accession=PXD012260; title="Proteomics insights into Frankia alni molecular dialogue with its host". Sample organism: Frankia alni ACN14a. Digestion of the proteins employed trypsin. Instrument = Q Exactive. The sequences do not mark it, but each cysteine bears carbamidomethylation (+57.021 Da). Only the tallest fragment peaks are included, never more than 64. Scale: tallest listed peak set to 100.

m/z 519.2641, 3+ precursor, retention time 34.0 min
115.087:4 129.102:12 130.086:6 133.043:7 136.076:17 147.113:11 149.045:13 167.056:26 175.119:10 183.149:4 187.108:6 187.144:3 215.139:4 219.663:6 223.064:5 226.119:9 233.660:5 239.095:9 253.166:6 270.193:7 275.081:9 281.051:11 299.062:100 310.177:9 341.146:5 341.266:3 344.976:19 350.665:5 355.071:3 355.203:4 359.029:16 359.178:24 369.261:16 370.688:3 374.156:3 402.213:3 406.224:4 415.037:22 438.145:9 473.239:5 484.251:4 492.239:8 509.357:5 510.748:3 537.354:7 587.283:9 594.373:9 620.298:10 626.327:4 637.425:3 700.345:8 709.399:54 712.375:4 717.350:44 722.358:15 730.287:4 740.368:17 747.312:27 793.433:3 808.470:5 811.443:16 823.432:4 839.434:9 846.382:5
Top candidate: GVGREPGSVPQMWR
Estimated confidence: 90%
Mods: none
Elemental formula: C67H106N22O19S
Calculated mass: 1554.7725 Da
Mass error: -1.3 ppm
Share of listed intensity explained: 26%
Bond coverage: 6 of 13
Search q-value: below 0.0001
Protein's organism: Frankia alni
Interpreted peaks:
175.119  y1 +R
492.239  y3 +MW
620.298  y4 +Q
717.350  y5 +P
359.178  y5++
700.345  y12++
740.368  b8
370.688  b8++
839.434  b9 +V
350.665  y5-NH3++
722.358  b8-H2O
129.102  a2
712.375  a8
811.443  a9
Further peaks fit a co-eluting peptide: LRVPAGDVCNYYK, charge 3, m/z 518.93; its peaks: y1 147.113, b2 270.193, y2 310.177, b3 369.261, y3 473.239, b5 537.354, y4 587.283, b6 594.373, b7 709.399, y5 747.312, b8 808.470, y6 846.382